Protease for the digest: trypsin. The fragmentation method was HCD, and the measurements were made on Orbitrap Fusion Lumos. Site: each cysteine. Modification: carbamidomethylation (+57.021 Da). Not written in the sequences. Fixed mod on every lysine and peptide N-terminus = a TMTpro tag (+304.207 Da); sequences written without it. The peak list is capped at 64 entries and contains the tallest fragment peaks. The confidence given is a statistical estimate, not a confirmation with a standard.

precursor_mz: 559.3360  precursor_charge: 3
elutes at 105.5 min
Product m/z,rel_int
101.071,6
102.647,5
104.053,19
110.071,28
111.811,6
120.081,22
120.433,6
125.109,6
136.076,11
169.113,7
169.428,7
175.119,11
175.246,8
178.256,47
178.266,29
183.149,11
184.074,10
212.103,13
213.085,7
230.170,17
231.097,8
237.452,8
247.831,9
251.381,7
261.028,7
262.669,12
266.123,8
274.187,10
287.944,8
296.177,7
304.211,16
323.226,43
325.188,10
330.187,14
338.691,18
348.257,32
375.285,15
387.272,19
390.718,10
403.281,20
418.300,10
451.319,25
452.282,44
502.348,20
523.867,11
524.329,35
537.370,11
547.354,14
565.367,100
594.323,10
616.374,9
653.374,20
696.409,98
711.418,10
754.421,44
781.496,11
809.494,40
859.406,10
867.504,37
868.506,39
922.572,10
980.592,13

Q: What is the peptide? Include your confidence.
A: FIMILTEHLVR
Confidence: almost certain
Runners-up: none

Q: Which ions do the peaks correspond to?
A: 565.37 (b2+), 696.41 (b3+), 452.28 (b1+), 754.42 (y6+), 809.49 (b4+), 868.51 (y7+ 13C), 867.50 (y7+), 524.33 (y4+), 110.07 (imm. H), 120.08 (imm. F), 653.37 (y5+), 104.05 (imm. M), 387.27 (y3+), 547.35 (b2-H2O+), 980.59 (y8+), 262.67 (y4++), 175.12 (y1+), 537.37 (a2+), 781.50 (a4+), 922.57 (b5+), 274.19 (y2+), 231.10 (TE internal), 213.09 (TE-H2O internal)

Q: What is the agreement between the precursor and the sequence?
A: A theoretical m/z of 559.3345 puts the error at +2.7 ppm.

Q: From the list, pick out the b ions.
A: b1, b2, b3, b4 and b5.

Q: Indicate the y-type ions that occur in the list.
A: y1, y2, y3, y4, y5, y6, y7 and y8.